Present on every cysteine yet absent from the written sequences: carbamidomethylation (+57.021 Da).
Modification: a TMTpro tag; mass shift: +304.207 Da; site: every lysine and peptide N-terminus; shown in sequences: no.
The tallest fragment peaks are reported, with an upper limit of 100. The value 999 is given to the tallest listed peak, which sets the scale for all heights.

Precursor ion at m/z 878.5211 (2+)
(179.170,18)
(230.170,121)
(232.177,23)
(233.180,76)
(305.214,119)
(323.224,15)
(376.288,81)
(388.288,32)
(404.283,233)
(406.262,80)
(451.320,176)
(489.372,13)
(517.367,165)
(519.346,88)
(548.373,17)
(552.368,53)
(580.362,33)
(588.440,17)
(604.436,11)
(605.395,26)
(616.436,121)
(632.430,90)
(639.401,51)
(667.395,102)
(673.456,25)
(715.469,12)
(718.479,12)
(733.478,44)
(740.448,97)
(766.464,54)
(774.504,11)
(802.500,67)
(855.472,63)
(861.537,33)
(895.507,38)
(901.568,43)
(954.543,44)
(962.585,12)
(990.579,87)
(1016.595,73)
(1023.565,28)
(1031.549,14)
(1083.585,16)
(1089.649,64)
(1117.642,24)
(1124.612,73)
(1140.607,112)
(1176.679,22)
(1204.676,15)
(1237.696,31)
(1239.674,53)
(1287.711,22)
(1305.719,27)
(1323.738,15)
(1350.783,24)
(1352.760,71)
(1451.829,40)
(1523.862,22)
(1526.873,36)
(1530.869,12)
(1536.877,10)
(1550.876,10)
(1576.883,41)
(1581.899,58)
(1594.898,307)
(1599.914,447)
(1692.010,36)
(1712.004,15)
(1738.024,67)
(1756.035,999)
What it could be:
  VLVGEVDTSTK, probability 0.99
PTMs: only the fixed ones; Formula: C65[13C]14H136N14[15N]4O25; Monoisotopic mass: 1755.0275 Da; Error: +0.1 ppm; Source protein: coagulation factor Xa (LOC107326851, A0A9F3QVI3); Residues: 290-300; Precursor neutral mass: 1755.028 Da; Order taken from the database: none
Peaks accounted for: 1756.035 -> precursor, 404.283 -> b(1), 451.320 -> y(1), 517.367 -> b(2), 616.436 -> b(3), 305.214 -> cleaved tag, 1140.607 -> y(8), 740.448 -> y(4), 376.288 -> a(1), 1016.595 -> b(7), 1352.760 -> y(10), 802.500 -> b(5), 1089.649 -> a(8), 855.472 -> y(5), 552.368 -> y(2), 1239.674 -> y(9), 639.401 -> y(3), 954.543 -> y(6), 901.568 -> b(6), 1305.719 -> b(10), 673.456 -> b(4), 1117.642 -> b(8), 1176.679 -> a(9), 1287.711 -> b(10)-H2O, 588.440 -> a(3), 1083.585 -> y(7), 1204.676 -> b(9), 489.372 -> a(2), 774.504 -> a(5)

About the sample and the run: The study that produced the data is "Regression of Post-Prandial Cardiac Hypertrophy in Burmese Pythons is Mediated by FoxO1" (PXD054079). The specimen is from Python bivittatus. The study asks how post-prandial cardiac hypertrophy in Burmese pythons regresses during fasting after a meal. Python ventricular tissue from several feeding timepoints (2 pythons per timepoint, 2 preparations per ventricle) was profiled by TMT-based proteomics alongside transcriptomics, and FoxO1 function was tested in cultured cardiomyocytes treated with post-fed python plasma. The sample: material: heart ventricle tissue; mixed: pooled feeding timepoints (TMT multiplex). The protease used was trypsin. What were the spectra measured on? Q Exactive HF-X. The peak lists were processed by MaxQuant, which moves fragments of known charge to their 1+ m/z.